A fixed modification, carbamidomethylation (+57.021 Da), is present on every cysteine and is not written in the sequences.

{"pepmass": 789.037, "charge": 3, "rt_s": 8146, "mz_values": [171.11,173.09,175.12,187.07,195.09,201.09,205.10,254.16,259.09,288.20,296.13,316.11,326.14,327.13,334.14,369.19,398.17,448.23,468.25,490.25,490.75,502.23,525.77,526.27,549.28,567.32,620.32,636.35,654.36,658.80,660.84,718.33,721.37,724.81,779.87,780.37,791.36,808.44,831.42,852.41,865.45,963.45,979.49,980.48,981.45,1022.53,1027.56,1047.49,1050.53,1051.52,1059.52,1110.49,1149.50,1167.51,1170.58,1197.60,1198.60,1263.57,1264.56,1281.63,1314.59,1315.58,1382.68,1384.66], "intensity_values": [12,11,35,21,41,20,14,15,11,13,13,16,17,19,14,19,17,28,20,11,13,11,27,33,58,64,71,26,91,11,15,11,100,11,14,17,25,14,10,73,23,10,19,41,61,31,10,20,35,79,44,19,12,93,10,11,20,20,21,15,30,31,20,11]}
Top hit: RPDVVSPGGN[+0.9840]AFGEEMTATCLR (low, 50%); RPDVVSPGGNAFGEEMTATCLR via the M+1 peak (low, 45%)
A deamidated peptide is hard to tell from a heavier isotope of the unmodified one.
Fragment ions, taking the likeliest candidate: 173.09: int. TA; 175.12: y1; 187.07: int. N[+0.9840]A; 205.10: int. FG; 254.16: b2; 259.09: int. EE; 288.20: y2; 316.11: int. GEE; 327.13: int. PGGN[+0.9840]; 334.14: int. N[+0.9840]AF; 369.19: b3; 398.17: int. PGGN[+0.9840]A; 448.23: y3; 468.25: b4; 549.28: y4; 567.32: b5; 620.32: y5; 636.35: b6-H2O; 654.36: b6; 721.37: y6; 808.44: b8; 852.41: y7; 865.45: b9; 963.45: b10-NH3; 980.48: b10; 981.45: y8; 1051.52: b11; 1110.49: y9; 1149.50: y10-H2O; 1167.51: y10; 1198.60: b12; 1314.59: y11; 1315.58: y11 M+1; 1384.66: b14

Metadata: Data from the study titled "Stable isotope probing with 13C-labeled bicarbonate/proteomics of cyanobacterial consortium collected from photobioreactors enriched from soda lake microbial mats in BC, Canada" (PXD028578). Stable isotope probing with 13C-bicarbonate combined with metaproteomics was used to follow carbon transfer from the cyanobacterium Candidatus Phormidium alkaliphilum to heterotrophic members of an alkaliphilic soda-lake consortium. Cultures from a stirred photobioreactor received 2% 13C bicarbonate under a 16:8 h light:dark cycle. Samples were taken initially and at the end of each day and night over two days. Cell pellets lysed in SDT buffer with bead beating and heating; FASP tryptic digestion; nanoLC on 50 cm PepMap C18 column, 260 min gradient, Q Exactive Plus Orbitrap; 13C/12C of peptides by Calis-p. Sample conditions: organism: cyanobacterial consortium (Candidatus Phormidium alkaliphilum with heterotrophic bacteria); material: cell pellet; treatment: 13C-bicarbonate (2% 13C); setting: stirred photobioreactor, 16:8 h light:dark. Digestion enzyme: trypsin. Fragmentation by HCD.